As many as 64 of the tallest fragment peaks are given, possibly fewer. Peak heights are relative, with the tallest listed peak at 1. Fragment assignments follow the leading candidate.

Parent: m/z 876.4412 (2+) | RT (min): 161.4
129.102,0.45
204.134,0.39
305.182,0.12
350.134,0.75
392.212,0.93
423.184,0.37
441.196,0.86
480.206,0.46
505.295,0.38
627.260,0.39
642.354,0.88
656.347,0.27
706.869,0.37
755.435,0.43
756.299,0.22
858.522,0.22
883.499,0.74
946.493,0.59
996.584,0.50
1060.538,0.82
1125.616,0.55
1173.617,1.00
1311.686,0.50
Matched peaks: 204.13 is y2 +GK, 305.18 is y3 +T, 392.21 is y4 +S, 505.30 is y5 +L, 642.35 is y6 +H, 755.44 is y7 +L, 883.50 is y8 +Q, 996.58 is y9 +I, 1125.62 is y10 +E, 1311.69 is y12 +GE, 656.35 is y12++, 706.87 is y13++ +T, 441.20 is b4, 627.26 is b6 +GE, 756.30 is b7 +E, 129.10 is y1-H2O, 423.18 is b4-H2O, 480.21 is b5-H2O
Ranking:
1. (pyro)-QDLTGEEIQLHLSTGK	99%
Elemental formula: C75H122N20O28
Matched intensity: 72%
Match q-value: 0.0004
Organism: Pseudomonas putida
Order not fixed by the main ion series: Q1-L3, G5-E6, G15-K16

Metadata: Source species: Pseudomonas putida KT2440. Protein digestion was performed with trypsin. Recorded on LTQ Orbitrap XL.